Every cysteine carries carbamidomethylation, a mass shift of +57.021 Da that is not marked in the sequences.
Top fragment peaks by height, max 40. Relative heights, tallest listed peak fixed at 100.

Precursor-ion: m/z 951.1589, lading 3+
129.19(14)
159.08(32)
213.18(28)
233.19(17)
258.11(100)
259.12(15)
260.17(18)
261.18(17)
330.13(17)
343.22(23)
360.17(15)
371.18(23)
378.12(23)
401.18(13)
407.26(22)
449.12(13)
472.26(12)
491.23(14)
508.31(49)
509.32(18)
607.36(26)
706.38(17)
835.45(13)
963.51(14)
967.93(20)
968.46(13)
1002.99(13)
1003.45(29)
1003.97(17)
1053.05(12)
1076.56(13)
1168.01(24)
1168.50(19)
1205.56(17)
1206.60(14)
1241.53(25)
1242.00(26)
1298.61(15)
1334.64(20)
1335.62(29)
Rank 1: TGVLFDDVAGVDEAKEELQEVVTFLK
Confidence: 99%
Mods: none | Chemical formula: C128H203N29O44 | Precursor error: +0.4 ppm | Bonds covered: 17 of 25 | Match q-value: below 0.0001 | From protein: ATP-dependent zinc metalloprotease FtsH (ftsH, Q10W04) | Protein positions: 168-193 | Species: Trichodesmium erythraeum | Stretches of unproven order: T1-G2, G10-K15, L25-K26
Fragment annotation:
159.08	b2
258.11	b3
260.17	y2
343.22	a4
371.18	b4
407.26	y3
491.23	y4-NH3
508.31	y4
509.32	y4+i
607.36	y5
706.38	y6
835.45	y7
963.51	y8
967.93	y17(2+)
1003.45	y18(2+)
1053.05	y19(2+)
1076.56	y9
1168.01	y21(2+)
1205.56	y10
1206.60	y10+i
1241.53	y22(2+)
1334.64	y11

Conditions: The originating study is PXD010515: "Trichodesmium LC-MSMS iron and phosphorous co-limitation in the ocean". The material is from Trichodesmium erythraeum IMS101. Sample conditions: strain: IMS101. The protease here was trypsin. What were the spectra measured on? Orbitrap Fusion. The fragment scans are low resolution (about ±0.5 m/z).